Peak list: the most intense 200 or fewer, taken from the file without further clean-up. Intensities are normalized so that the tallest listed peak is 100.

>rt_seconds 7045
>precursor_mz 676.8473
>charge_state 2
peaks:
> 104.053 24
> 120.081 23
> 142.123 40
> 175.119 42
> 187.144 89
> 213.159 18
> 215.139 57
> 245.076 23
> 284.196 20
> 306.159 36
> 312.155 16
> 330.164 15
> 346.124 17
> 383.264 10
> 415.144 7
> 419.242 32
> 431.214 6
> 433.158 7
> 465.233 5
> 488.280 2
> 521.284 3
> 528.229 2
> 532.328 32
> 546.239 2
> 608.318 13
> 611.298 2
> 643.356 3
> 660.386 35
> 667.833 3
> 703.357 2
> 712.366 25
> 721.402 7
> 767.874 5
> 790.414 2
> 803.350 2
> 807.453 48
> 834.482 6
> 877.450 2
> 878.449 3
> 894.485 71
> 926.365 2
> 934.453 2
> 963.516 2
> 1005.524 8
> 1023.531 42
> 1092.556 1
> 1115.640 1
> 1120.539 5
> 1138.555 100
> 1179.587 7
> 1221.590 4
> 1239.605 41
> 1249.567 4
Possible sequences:
- ITDESFQLLMR	99%
Modified residues: none | Backbone bonds with an ion: 10 of 10 | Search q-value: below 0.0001 | Species: Caenorhabditis elegans | Precursor neutral mass: 1351.680 Da | Residues the ladder does not order: none
Fragment assignments: 175.12: y1, 306.16: y2, 419.24: y3, 532.33: y4, 660.39: y5, 807.45: y6, 894.49: y7, 1023.53: y8, 1138.56: y9, 1239.61: y10, 215.14: b2, 330.16: b3, 546.24: b5, 934.45: b8, 643.36: y5-17, 1005.52: y8-18, 1120.54: y9-18, 1221.59: y10-18, 611.30: y10-18(2+), 312.16: b3-18, 528.23: b5-18, 803.35: b7-18, 187.14: a2, 245.08: internal-DE, 346.12: internal-TDE, 433.16: internal-TDES, 104.05: Imm-M, 120.08: Imm-F

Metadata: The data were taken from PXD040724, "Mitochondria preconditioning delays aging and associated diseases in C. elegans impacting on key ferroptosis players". This one is from Caenorhabditis elegans. Sample conditions: material: whole worms; extract: tryptic digest of worm lysate. Proteins were subjected to digestion with trypsin. Mass spectrometer used: Q Exactive.